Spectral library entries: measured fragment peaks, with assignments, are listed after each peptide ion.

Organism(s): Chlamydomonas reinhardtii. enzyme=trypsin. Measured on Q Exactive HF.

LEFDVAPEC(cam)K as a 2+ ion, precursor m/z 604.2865
533.238, 100.0 "y4"
965.441, 48.0 "y8"
818.370, 26.1 "y7"
307.143, 21.9 "y2"
703.342, 20.8 "y6"
871.400, 17.6
215.139, 16.6 "a2"
243.134, 13.5 "b2"
1097.558, 12.2
1094.482, 11.5 "y9"
800.353, 10.2 "y7-H2O"
959.548, 10.2
387.133, 9.4 "internal-PEC(cam)"
984.485, 8.6
729.321, 7.6
592.266, 5.8
586.266, 5.7 "y5-H2O"
515.225, 5.4 "y4-H2O"
263.102, 5.1 "internal-FD"
362.171, 5.0 "internal-FDV"
803.463, 4.7
436.190, 3.9 "y3"
505.229, 3.6 "b4"
418.174, 3.5 "y3-H2O"
120.081, 2.3 "immonium F"
289.133, 2.3 "y2-H2O"
349.182, 2.3
227.102, 2.2 "internal-PE"
458.170, 2.1 "internal-APEC(cam)"
405.144, 2.1
491.287, 2.0
230.113, 2.0
374.133, 1.8 "internal-EFD-H2O"
392.143, 1.7 "internal-EFD"
359.136, 1.7
286.138, 1.5 "internal-DVA"
433.205, 1.5 "internal-FDVA"
640.375, 1.5
476.183, 1.4
627.350, 1.3
497.219, 1.3
390.207, 1.2 "b3"
446.173, 1.1
175.119, 1.0
235.108, 1.0 "internal-FD-CO"
Confidence: very strong, 99%

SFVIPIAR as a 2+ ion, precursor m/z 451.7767
456.295, 100.0 "y4"
569.376, 87.9 "y5"
590.304, 82.4
668.444, 81.6 "y6"
917.868, 64.8
175.119, 47.8 "y1"
571.269, 42.2
453.753, 34.7
477.742, 34.7
235.108, 32.3 "b2"
207.112, 29.9 "a2"
434.207, 29.0
120.081, 25.9 "immonium F"
401.286, 22.7
187.107, 21.5
353.178, 18.2
211.144, 15.1 "internal-IP"
271.174, 14.8
147.113, 14.8
129.102, 13.5
136.075, 12.8
169.085, 12.7
201.123, 11.2
250.057, 10.8
284.705, 10.6
449.236, 10.0
244.165, 10.0
197.129, 7.4
224.281, 7.3
187.144, 6.3
259.164, 6.0
110.072, 5.8
102.055, 5.4
171.113, 5.3
170.432, 4.8
143.117, 4.5
201.136, 3.6
Confidence: very strong, 98%